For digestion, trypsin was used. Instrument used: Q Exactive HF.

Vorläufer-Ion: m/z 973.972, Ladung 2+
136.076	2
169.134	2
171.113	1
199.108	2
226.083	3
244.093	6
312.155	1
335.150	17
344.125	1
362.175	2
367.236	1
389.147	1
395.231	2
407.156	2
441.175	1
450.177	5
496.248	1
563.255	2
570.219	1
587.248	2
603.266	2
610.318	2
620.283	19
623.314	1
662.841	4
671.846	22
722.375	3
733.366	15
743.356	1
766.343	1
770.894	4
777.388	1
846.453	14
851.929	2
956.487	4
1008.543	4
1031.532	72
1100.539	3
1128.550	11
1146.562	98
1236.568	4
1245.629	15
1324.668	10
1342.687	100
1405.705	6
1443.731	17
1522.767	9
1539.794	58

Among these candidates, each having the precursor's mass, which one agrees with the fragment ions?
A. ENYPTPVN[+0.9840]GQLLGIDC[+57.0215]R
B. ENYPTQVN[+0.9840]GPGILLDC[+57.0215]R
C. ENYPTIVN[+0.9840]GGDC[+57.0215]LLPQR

Candidate A.

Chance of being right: 99%
Marked peaks:
y(12) 1342.687
y(10) 1146.562
y(9) 1031.532
y(12)^2 671.846
y(5) 620.283
y(2) 335.150
y(13) 1443.731
y(6) 733.366
y(11) 1245.629
y(7) 846.453
y(10)-H2O 1128.550
y(12)-H2O 1324.668
y(14)-H2O 1522.767
b(2) 244.093
y(3) 450.177
y(12)-H2O^2 662.841
y(14)^2 770.894
y(13)^2 722.375
b(2)-H2O 226.083
b(3) 407.156
int PVN[+0.9840]GQL 610.318
int PTPV 395.231
b(5)-H2O 587.248
Y immonium 136.076
int YPT 362.175
y(4) 563.255
int PT 199.108
b(3)-H2O 389.147
int LG 171.113
y(11)^2 623.314
int PVN[+0.9840] 312.155